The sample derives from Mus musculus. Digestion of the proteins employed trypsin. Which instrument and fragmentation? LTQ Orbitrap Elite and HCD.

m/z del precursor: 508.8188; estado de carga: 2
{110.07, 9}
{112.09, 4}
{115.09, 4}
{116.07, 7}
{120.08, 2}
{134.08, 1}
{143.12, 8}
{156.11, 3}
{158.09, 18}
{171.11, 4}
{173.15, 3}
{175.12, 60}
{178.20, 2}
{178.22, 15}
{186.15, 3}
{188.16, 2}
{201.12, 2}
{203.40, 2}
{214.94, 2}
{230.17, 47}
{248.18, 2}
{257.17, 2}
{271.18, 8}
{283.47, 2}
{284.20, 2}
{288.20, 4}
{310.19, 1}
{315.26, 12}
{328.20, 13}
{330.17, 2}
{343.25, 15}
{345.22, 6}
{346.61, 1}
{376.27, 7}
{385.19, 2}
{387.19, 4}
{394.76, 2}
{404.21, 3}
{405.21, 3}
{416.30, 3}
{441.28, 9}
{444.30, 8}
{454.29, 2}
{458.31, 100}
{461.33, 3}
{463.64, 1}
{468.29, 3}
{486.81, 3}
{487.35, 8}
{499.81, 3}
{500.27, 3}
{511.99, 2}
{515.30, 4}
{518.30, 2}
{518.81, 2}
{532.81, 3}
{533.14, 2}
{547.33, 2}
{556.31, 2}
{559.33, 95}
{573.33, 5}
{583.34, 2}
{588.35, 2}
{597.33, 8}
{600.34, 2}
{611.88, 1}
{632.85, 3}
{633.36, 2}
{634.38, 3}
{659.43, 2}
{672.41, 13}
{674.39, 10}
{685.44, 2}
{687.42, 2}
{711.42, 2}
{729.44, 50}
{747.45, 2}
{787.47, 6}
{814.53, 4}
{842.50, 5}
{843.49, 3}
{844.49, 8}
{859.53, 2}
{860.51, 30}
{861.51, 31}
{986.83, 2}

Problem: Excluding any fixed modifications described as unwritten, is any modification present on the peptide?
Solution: Yes. Modification(s): a TMT 6/10/11-plex tag on the N-terminus.

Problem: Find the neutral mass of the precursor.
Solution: The calculation (m/z − 1.00728) × 2 returns 1015.623 Da.

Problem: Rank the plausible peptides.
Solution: [TMT6plex]-LTDIGIR
Estimated probability: 0.98

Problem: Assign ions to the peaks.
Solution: y1+ 175.12; y2+ 288.20; y3+ 345.22; y4+ 458.31; y5+ 573.33; y6+ 674.39; b1+ 343.25; b2+ 444.30; b3+ 559.33; b4+ 672.41; b5+ 729.44; y1-NH3+ 158.09; y2-NH3+ 271.18; y3-NH3+ 328.20; y4-NH3+ 441.28; y5-NH3+ 556.31; b5-H2O+ 711.42; a1+ 315.26; a2+ 416.30; prec-H2O++ 499.81; int IG-CO 143.12; int IG 171.11; int IGI 284.20; int TDI 330.17; imm R-NH3 112.09; intact tag 230.17

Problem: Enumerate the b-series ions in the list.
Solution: b1, b2, b3, b4 and b5.